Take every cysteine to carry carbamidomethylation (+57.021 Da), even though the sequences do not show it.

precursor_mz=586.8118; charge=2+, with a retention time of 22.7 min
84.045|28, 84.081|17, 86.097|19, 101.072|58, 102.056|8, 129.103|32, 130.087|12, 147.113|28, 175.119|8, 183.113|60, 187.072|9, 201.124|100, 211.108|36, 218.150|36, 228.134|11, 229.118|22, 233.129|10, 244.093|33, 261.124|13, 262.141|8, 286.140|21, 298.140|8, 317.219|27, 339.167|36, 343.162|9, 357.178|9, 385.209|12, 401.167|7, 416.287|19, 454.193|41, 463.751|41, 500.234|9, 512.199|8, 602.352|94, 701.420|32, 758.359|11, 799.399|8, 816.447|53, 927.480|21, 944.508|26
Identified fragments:
147.113,y1
218.150,y2
317.219,y3
416.287,y4
602.352,y6
701.420,y7
816.447,y8
944.508,y9
229.118,b2
357.178,b3
129.103,y1-H2O
130.087,y1-NH3
927.480,y9-NH3
463.751,y9-H2O^2
211.108,b2-H2O
339.167,b3-H2O
454.193,b4-H2O
102.056,a1
201.124,a2
187.072,int(GE)
228.134,int(VQ)
244.093,int(QD)
286.140,int(VGE)
343.162,int(VQD)
385.209,int(VGEV)
401.167,int(DVGE)
84.045,Imm-E-H2O
84.081,Imm-K-NH3
101.072,Imm-Q
Peptide candidates:
1. EVQDVGEVVAK: very high, 99%
Modifications: none
Theoretical neutral mass: 1171.6085 Da
Backbone bonds with an ion: 8 of 10
Protein: DNA ligase (ligA, Q7MBH2)
Position in protein: 548-558
Organism: Photorhabdus laumondii
Neutral mass: 1171.609 Da
Order not shown by the fragments: E1-V2, G6-E7

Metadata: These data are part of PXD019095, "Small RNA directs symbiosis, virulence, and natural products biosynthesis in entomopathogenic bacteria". The sample analysed here came from Photorhabdus laumondii. The digest was prepared with trypsin. Instrument | Q Exactive.